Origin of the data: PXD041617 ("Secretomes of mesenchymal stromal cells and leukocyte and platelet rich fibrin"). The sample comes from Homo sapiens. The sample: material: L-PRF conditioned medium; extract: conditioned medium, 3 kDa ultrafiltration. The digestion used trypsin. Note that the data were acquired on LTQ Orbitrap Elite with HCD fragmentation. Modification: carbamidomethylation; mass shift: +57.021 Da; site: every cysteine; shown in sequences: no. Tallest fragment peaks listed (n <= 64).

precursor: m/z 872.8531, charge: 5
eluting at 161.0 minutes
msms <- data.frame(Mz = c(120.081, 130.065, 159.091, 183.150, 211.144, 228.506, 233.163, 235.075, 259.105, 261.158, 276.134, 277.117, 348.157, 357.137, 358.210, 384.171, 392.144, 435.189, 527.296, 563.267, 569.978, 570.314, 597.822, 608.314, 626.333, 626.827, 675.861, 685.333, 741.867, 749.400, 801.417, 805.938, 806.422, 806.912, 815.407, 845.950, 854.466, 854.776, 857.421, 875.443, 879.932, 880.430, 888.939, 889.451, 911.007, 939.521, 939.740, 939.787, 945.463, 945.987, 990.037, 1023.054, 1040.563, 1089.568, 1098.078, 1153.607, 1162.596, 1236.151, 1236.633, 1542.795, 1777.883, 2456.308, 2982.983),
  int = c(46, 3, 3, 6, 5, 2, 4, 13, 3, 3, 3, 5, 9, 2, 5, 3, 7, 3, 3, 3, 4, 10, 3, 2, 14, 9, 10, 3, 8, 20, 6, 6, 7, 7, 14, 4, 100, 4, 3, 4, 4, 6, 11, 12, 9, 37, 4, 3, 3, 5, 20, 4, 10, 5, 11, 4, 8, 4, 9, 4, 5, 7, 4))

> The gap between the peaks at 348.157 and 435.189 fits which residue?
For a gap of 87.032, the match is serine (S), with residue mass 87.032.

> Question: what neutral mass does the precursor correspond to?
(m/z − 1.00728) × 5 = 4359.229 Da.

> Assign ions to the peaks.
y5 = 527.296 | y11 2+ = 597.822 | y12 2+ +G = 626.333 | y13 2+ +V = 675.861 | y14 2+ +F = 749.400 | y15 2+ +L = 805.938 | y16 2+ +P = 854.466 | y16 3+ = 569.978 | y17 2+ +L = 911.007 | y18 2+ +G = 939.521 | y19 2+ +T = 990.037 | y20 2+ +T = 1040.563 | y21 2+ +D = 1098.078 | y22 2+ +E = 1162.596 | y23 2+ +F = 1236.151 | b2 +M(ox)S = 235.075 | b3 +L = 348.157 | b4 +S = 435.189 | b10 2+ = 563.267 | b12 2+ +PF = 685.333 | b13 2+ +L = 741.867 | b14 2+ +F = 815.407 | b15 2+ +F = 888.939 | y16-NH3 2+ = 845.950 | y21-NH3 2+ = 1089.568 | y22-H2O 2+ = 1153.607 | b15-H2O 2+ = 879.932 | b15-NH3 2+ = 880.430 | int(LP-CO) = 183.150 | int(LP) = 211.144 | int(FL-CO) = 233.163 | int(FE-H2O) = 259.105 | int(FL) = 261.158 | int(FE) = 277.117 | int(PFL) = 358.210 | int(FED) = 392.144 | Imm-F = 120.081

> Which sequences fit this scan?
M(ox)SLSSFSVNRPFLFFIFEDTTGLPLFVGSVRNPNPSAPR [0.99]

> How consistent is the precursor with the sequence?
A theoretical m/z of 872.8503 puts the error at +3.2 ppm.

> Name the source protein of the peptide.
Alpha-2-antiplasmin (SERPINF2, P08697), residues 404 to 442.